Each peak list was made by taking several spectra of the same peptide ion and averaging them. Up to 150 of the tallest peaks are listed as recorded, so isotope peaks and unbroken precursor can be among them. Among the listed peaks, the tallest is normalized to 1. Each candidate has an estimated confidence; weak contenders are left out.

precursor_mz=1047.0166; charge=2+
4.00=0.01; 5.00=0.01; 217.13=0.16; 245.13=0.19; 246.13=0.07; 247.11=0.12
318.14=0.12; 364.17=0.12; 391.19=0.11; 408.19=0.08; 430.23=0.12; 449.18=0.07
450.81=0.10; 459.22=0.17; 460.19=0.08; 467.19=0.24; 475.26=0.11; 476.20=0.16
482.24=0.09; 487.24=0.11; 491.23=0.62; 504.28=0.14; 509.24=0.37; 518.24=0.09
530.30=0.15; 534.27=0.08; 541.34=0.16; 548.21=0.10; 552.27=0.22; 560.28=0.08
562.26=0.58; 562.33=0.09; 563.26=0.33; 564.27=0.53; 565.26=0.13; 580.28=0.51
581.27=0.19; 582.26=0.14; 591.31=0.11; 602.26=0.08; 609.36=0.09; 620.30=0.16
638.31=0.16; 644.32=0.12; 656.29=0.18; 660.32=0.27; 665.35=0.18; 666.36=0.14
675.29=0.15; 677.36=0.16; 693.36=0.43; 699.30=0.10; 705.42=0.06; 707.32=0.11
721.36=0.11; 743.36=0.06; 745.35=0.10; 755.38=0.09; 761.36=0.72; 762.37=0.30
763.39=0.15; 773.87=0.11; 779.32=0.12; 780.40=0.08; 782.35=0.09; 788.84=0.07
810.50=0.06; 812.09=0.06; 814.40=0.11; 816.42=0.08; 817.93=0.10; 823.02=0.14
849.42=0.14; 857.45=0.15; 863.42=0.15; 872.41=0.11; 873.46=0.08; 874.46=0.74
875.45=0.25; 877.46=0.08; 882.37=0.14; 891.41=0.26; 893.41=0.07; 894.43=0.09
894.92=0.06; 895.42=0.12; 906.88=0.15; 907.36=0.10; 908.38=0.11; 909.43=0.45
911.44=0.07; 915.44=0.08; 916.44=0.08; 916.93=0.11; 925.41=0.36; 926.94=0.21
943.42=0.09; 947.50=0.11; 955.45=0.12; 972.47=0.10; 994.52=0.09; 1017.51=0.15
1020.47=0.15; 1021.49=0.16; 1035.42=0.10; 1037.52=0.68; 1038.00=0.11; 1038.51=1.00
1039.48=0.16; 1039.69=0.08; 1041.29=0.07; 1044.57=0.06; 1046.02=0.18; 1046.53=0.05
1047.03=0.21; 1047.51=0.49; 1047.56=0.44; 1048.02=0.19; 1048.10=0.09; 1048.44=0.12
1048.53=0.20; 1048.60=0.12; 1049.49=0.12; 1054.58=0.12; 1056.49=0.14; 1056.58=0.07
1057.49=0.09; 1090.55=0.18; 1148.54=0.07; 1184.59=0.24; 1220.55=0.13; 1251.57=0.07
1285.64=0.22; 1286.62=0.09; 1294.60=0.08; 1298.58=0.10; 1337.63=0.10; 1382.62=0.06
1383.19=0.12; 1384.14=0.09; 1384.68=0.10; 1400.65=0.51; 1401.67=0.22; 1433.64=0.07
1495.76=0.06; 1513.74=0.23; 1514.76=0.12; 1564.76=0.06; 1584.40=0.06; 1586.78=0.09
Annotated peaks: 217.13 = a2+; 245.13 = b2+; 246.13 = b2+ M+1; 408.19 = b3+; 491.23 = b4-H2O+; 509.24 = b4+; 562.26 = b5-H2O+; 563.26 = b5-H2O+ M+1; 580.28 = b5+; 660.32 = y5+; 693.36 = b6+; 743.36 = y6-H2O+; 761.36 = y6+; 762.37 = y6+ M+1; 763.39 = y6+ M+2; 874.46 = y7+; 891.41 = b8-H2O+; 909.43 = b8+; 972.47 = y16-H2O++; 1020.47 = y8-NH3+; 1021.49 = y8-NH3+ M+1; 1037.52 = y8+; 1038.00 = prec-H2O++; 1056.49 = b9+; 1057.49 = b9+ M+1; 1184.59 = y9+; 1285.64 = y10+; 1286.62 = y10+ M+1; 1382.62 = y11-H2O+; 1400.65 = y11+; 1401.67 = y11+ M+1; 1513.74 = y12+; 1514.76 = y12+ M+1
Best candidate: MIYTAIDTFYLTDEQLR (0.99)
Intensity explained: 38%
Bonds covered: 11 of 16

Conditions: Organism(s): Zea mays. Fragmentation technique: CID.